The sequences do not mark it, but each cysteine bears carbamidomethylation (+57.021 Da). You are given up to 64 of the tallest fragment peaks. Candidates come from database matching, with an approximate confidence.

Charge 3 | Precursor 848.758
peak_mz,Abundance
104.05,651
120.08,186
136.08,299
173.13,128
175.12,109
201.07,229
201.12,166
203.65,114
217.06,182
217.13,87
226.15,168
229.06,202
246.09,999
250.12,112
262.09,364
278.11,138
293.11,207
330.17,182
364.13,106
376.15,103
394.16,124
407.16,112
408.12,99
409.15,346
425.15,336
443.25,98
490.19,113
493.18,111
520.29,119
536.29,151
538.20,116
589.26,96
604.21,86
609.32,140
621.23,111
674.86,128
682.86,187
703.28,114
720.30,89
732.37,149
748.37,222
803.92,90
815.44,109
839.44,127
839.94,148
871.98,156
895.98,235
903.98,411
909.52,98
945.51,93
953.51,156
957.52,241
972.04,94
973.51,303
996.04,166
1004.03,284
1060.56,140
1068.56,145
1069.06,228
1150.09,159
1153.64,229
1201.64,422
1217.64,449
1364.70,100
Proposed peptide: MNYETVLSLEFPFPKPDM[+15.9949]ITR - very strong
PTMs: oxidation on M18
Calculated mass: 2543.2440 Da
Bond coverage: 12 of 20
Protein match: Pogo transposable element with KRAB domain (POGK, Q9P215)
Precursor neutral mass: 2543.252 Da
Residues the ladder does not order: M1-N2, L7-S8, L9-E10, P12-F13, P14-K15, P16-D17, M18-T20
Fragment ions: 175.12 -> y1, 536.29 -> y4, 748.37 -> y6, 973.51 -> y8, 1217.64 -> y10, 609.32 -> y10++, 1364.70 -> y11, 682.86 -> y11++, 803.92 -> y13++, 903.98 -> y15++, 953.51 -> y16++, 1004.03 -> y17++, 1068.56 -> y18++, 1150.09 -> y19++, 246.09 -> b2, 409.15 -> b3, 538.20 -> b4, 909.52 -> y8-CH4SO, 1153.64 -> y10-CH4SO, 871.98 -> y15-CH4SO++, 972.04 -> y17-CH4SO++, 229.06 -> b2-NH3, 621.23 -> b5-H2O, 720.30 -> b6-H2O, 173.13 -> int(TV-CO), 201.12 -> int(TV), 226.15 -> int(PK), 250.12 -> int(NY-CO), 278.11 -> int(NY), 293.11 -> int(YE), 330.17 -> int(ETV), 376.15 -> int(YET-H2O), 394.16 -> int(YET), 407.16 -> int(NYE), 443.25 -> int(ETVL), 104.05 -> immonium M, 120.08 -> immonium F, 136.08 -> immonium Y, 1069.06 -> y18++ 13C

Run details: Species: Homo sapiens. Conditions of this sample: strain: U2OS; material: cells; method: Q Exactive HF; fraction: F5. The proteins had been digested by trypsin. The data were collected using HCD fragmentation.